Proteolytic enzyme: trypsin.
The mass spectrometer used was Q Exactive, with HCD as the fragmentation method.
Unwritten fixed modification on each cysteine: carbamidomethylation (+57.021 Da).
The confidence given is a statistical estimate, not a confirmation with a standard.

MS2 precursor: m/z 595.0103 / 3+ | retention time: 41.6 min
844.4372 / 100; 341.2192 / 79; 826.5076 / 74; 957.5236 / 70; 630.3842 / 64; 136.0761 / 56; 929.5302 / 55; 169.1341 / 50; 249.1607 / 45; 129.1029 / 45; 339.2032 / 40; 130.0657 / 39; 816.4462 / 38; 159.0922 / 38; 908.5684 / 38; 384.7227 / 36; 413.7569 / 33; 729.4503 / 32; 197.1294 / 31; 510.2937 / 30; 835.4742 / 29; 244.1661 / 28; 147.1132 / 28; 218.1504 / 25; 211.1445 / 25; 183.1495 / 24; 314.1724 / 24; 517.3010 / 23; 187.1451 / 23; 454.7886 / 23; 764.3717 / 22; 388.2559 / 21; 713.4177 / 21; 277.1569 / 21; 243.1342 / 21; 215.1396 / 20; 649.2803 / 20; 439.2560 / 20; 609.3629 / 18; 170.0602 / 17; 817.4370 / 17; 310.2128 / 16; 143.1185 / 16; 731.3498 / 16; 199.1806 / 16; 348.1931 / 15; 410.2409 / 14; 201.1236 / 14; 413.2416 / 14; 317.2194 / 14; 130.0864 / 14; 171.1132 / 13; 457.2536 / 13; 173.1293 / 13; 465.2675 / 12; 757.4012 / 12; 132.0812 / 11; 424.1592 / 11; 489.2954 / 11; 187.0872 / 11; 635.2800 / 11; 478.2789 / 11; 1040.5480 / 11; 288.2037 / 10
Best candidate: ISNIREMLPVLEAVAK (99%)
Elemental formula: C79H139N21O23S
Error: +1.0 ppm
Matched intensity: 48%
Bond coverage: 11 of 15
Peak identities:
ion	m/z
y1	147.1132
y2	218.1504
y3	317.2194
y4	388.2559
y5	517.3010
y6	630.3842
y7	729.4503
y8	826.5076
y8^2	413.7569
y15^2	835.4742
b2	201.1236
b7	844.4372
b8	957.5236
y1-H2O	129.1029
y1-NH3	130.0864
b4-H2O	410.2409
b6-H2O^2	348.1931
a2	173.1293
a7	816.4462
a8	929.5302
int(LPV)	310.2128
int(LEA)	314.1724
int(VLEA)	413.2416
int(PVLE)	439.2560
int(PVLEA)	510.2937
int(PVLEAV)	609.3629